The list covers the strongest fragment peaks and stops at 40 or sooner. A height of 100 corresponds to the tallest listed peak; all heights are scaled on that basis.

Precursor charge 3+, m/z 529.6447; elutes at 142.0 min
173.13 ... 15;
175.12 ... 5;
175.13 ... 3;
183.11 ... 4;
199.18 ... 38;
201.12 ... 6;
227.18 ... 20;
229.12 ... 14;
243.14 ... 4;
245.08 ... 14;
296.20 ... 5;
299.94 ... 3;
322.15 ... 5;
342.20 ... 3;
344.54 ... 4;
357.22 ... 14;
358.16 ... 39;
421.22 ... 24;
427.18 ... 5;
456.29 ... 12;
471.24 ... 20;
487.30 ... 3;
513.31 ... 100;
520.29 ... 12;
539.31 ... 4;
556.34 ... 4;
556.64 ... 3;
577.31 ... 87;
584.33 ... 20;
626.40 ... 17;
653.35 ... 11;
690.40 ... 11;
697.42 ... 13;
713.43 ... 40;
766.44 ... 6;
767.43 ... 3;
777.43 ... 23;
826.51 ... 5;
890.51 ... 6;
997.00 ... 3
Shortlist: {"LLLDELLSLGVVM(+15.99)R": "99%"}
Modifications: oxidation on M13 | Precursor mass error: +0.6 ppm | Intensity explained: 91% | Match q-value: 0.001
Peaks accounted for:
173.13 ... 15 [internal LS-CO];
175.12 ... 5 [y1];
175.13 ... 3 [unassigned];
183.11 ... 4 [internal LS-H2O];
199.18 ... 38 [a2];
201.12 ... 6 [internal LS];
227.18 ... 20 [b2];
229.12 ... 14 [internal LD];
243.14 ... 4 [internal EL];
245.08 ... 14 [internal DE];
296.20 ... 5 [unassigned];
299.94 ... 3 [unassigned];
322.15 ... 5 [y2];
342.20 ... 3 [internal LLD];
344.54 ... 4 [unassigned];
357.22 ... 14 [y3-CH4SO];
358.16 ... 39 [internal LDE];
421.22 ... 24 [y3];
427.18 ... 5 [unassigned];
456.29 ... 12 [y4-CH4SO];
471.24 ... 20 [internal LLDE];
487.30 ... 3 [unassigned];
513.31 ... 100 [y5-CH4SO];
520.29 ... 12 [y4];
539.31 ... 4 [unassigned];
556.34 ... 4 [a5];
556.64 ... 3 [unassigned];
577.31 ... 87 [y5];
584.33 ... 20 [b5];
626.40 ... 17 [y6-CH4SO];
653.35 ... 11 [unassigned];
690.40 ... 11 [y6];
697.42 ... 13 [b6];
713.43 ... 40 [y7-CH4SO];
766.44 ... 6 [unassigned];
767.43 ... 3 [unassigned];
777.43 ... 23 [y7];
826.51 ... 5 [unassigned];
890.51 ... 6 [y8];
997.00 ... 3 [unassigned]

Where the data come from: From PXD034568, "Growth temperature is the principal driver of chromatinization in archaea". Experimental condition: organism: Methanomassiliicoccus luminyensis; strain: DSM 25720; material: cells; extract: whole cell extract; time: 10 days growth. Protease: trypsin. Spectra were acquired by HCD fragmentation; the instrument was Q Exactive.